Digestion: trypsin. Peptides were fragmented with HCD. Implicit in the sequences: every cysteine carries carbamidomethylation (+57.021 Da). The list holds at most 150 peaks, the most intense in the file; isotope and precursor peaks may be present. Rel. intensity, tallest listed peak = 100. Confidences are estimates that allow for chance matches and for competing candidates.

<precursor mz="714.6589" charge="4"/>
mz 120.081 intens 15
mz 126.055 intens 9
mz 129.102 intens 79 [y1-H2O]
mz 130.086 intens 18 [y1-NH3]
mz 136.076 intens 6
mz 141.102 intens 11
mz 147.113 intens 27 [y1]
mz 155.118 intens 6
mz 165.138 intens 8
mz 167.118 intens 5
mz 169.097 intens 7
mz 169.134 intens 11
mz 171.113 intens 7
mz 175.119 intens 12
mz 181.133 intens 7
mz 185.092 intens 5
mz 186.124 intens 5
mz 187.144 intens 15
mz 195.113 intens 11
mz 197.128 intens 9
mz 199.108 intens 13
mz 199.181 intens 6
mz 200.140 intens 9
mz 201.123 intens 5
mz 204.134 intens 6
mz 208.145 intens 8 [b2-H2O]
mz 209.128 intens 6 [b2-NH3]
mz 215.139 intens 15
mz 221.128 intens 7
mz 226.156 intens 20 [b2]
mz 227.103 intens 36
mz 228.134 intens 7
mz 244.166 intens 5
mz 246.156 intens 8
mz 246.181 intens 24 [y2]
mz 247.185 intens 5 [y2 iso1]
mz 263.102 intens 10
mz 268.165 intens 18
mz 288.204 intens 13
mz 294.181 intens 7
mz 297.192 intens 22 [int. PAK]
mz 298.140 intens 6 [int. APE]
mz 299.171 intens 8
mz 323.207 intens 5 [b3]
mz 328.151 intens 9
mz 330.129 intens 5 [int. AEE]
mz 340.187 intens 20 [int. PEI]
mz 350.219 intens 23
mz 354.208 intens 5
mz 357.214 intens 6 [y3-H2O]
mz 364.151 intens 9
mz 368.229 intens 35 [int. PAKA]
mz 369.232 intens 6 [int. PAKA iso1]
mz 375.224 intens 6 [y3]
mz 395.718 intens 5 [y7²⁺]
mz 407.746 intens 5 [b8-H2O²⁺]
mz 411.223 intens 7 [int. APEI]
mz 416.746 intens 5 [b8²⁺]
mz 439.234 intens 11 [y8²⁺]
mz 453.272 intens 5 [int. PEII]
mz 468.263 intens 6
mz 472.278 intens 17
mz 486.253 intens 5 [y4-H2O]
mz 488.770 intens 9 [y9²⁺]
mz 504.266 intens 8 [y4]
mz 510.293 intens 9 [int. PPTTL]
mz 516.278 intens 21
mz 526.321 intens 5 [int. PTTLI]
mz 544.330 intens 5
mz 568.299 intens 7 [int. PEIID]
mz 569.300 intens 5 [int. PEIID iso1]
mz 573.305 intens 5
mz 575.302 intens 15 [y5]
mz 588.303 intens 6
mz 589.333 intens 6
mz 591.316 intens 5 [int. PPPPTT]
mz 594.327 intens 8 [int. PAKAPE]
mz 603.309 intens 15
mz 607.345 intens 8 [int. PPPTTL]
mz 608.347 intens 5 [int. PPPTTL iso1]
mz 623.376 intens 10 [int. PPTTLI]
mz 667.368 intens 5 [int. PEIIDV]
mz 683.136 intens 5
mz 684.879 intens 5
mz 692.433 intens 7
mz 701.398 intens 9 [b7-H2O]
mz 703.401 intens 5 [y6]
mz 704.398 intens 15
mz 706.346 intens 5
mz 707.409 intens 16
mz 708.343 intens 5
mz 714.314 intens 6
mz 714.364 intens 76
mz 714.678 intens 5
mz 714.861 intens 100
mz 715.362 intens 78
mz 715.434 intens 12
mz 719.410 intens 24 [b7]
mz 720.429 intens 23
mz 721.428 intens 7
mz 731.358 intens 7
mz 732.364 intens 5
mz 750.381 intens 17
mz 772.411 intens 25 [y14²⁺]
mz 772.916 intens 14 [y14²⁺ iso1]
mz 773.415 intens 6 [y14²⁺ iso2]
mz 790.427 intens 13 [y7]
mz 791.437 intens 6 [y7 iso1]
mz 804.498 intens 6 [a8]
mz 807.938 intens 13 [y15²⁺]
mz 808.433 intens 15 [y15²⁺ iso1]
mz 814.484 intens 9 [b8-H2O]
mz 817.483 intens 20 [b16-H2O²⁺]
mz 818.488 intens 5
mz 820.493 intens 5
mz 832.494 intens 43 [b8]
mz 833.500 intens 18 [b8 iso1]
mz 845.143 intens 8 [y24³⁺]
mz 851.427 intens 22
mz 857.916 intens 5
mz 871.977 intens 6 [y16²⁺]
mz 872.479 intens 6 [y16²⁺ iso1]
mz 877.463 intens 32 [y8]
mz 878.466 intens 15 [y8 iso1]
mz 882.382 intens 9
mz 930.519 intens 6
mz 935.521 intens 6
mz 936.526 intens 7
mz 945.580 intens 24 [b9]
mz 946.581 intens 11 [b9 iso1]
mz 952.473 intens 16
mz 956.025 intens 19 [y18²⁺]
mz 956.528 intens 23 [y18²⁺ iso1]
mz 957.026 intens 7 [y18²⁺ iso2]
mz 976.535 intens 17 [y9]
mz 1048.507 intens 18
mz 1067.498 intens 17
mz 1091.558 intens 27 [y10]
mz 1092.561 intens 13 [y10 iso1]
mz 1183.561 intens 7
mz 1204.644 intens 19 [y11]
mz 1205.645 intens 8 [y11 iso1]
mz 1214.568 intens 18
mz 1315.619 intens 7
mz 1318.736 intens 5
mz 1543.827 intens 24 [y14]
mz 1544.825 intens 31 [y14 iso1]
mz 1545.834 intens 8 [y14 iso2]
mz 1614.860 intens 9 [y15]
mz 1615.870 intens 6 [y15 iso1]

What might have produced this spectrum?
KPPPPTTLIPAKAPEIIDVSSKAEEVK, 0.99

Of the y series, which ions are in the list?
y1, y2, y3, y4, y5, y6, y7, y8, y9, y10, y11, y14, y15, y16, y18 and y24.

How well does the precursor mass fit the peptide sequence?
+0.3 ppm, based on a calculated m/z of 714.6587.

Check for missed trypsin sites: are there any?
2, namely after K12 and K22.

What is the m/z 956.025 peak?
The peak at m/z 956.025 comes from y18²⁺, that is, the last 18 residues (PAKAPEIIDVSSKAEEVK), charge 2+.